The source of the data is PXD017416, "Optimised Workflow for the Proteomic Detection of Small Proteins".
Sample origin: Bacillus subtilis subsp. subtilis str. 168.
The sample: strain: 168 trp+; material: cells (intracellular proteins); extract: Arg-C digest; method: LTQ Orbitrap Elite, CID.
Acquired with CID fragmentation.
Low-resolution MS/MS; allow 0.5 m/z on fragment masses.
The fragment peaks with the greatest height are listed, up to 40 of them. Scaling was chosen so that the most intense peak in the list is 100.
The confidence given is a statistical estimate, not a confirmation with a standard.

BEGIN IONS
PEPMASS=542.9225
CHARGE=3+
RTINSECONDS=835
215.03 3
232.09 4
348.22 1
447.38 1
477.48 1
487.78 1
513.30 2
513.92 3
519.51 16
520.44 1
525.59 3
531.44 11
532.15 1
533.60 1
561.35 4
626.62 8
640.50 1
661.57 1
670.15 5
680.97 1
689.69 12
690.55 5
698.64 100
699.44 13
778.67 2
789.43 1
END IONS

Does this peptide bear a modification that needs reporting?
Yes, the peptide has carbamidomethylation on C2.

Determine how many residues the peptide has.
The peptide is 15 residues long.

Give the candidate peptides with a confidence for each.
1) AC(cam)GSYNGKDINVKSN [firm, 99%]

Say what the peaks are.
698.64: y13^2
519.51: y14^3
689.69: y13-H2O^2 or y13-NH3^2
626.62: y11^2
670.15: y12^2
232.09: b2
561.35: y5
778.67: y14^2
348.22: y3
789.43: y7